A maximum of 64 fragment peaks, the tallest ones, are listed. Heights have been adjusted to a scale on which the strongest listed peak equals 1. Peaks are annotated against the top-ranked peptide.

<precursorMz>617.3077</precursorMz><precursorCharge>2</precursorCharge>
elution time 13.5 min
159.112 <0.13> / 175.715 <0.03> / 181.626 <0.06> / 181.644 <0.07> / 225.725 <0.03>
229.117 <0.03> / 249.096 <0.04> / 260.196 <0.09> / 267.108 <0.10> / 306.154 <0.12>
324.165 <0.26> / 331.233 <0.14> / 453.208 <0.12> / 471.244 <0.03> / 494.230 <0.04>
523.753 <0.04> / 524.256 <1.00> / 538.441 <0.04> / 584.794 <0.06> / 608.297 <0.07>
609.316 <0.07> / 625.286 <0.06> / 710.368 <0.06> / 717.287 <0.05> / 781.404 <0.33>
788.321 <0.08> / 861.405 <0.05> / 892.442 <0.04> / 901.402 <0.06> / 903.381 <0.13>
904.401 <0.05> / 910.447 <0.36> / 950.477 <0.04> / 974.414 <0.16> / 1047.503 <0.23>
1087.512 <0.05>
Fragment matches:
260.196  y2+ +IK
331.233  y3+ +A
609.316  y5+ +YD
710.368  y6+ +T
781.404  y7+ +A
910.447  y8+ +E
1047.503  y9+ +H
324.165  b3+ +SVH
453.208  b4+ +E
625.286  b6+ +AT
903.381  b8+ +YD
974.414  b9+ +A
1087.512  b10+ +I
892.442  y8-H2O+
306.154  b3-H2O+
159.112  a2+
608.297  p-H2O++
249.096  int. HE-H2O
267.108  int. HE
Suggested sequence: SVHEATYDAIK
Certainty: 99%
Modified residues: none
Calculated mass: 1232.6037 Da
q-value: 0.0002
Organism: Saccharomyces cerevisiae
Precursor neutral mass: 1232.601 Da
Cleavage: one end was not made by the enzyme

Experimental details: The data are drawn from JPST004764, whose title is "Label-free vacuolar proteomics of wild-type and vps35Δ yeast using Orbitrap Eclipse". Source species: Saccharomyces cerevisiae. The study asks which proteins, especially retromer cargoes, accumulate in the vacuole when the retromer subunit Vps35 is missing. Vacuoles were isolated from wild-type and vps35 deletion budding yeast grown to stationary phase and compared by label-free proteomics. Recorded for this sample: strain: BY4741; material: isolated vacuoles; genotype: vps35 deletion; time: stationary phase. Protein cleavage by trypsin. Tandem mass spectra were obtained on Orbitrap Eclipse by means of HCD fragmentation.